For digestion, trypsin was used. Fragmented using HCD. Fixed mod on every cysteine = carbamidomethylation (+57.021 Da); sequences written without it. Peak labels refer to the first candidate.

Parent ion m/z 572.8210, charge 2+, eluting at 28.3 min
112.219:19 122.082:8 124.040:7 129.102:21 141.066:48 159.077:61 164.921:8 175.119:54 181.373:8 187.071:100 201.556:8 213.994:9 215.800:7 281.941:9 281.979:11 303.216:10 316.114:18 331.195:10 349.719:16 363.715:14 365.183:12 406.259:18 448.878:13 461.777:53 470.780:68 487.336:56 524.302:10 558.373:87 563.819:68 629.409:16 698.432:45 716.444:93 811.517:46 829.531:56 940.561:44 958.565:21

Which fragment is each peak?
175.12 y1; 303.22 y2; 487.34 y4; 558.37 y5; 629.41 y6; 716.44 y7; 829.53 y8; 958.57 y9; 187.07 b2; 316.11 b3; 698.43 y7-H2O; 349.72 y7-H2O^2; 811.52 y8-H2O; 406.26 y8-H2O^2; 940.56 y9-H2O; 470.78 y9-H2O^2; 159.08 a2; 563.82 prec-H2O^2

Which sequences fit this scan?
GEELSAAAIKR
P(correct): 99%